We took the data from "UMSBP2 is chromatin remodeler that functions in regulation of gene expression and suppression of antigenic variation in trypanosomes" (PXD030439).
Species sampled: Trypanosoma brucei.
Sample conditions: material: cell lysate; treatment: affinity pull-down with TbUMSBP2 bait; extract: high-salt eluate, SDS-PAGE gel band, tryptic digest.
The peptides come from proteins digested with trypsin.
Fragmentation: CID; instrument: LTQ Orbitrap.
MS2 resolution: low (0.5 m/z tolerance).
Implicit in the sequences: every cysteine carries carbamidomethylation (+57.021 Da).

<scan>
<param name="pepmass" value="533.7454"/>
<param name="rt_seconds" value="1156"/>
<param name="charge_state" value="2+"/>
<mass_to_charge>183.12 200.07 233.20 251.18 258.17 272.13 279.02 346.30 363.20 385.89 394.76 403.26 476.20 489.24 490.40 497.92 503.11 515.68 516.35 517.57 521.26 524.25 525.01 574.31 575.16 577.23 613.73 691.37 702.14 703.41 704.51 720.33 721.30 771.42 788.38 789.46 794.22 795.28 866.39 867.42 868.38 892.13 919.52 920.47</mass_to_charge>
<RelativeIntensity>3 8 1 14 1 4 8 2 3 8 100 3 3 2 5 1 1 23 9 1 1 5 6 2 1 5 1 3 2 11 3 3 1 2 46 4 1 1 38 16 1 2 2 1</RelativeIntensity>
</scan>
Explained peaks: 251.18 a2 | 272.13 y2-H2O | 279.02 b2 | 385.89 y7-H2O++ | 394.76 y7++ | 403.26 y3 | 476.20 y8++ | 691.37 y6 | 771.42 y7-NH3 | 788.38 y7 | 789.46 y7 isotope
Best match: DYPNSSLDR 99%
Modified residues: none; Monoisotopic mass: 1065.4727 Da; Mass error: +3.3 ppm; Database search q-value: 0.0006; From protein: Inosine-5'-monophosphate dehydrogenase (P50098); Location: 226-234; Precursor neutral mass: 1065.476 Da; Residues the ladder does not order: N4-S6, L7-R9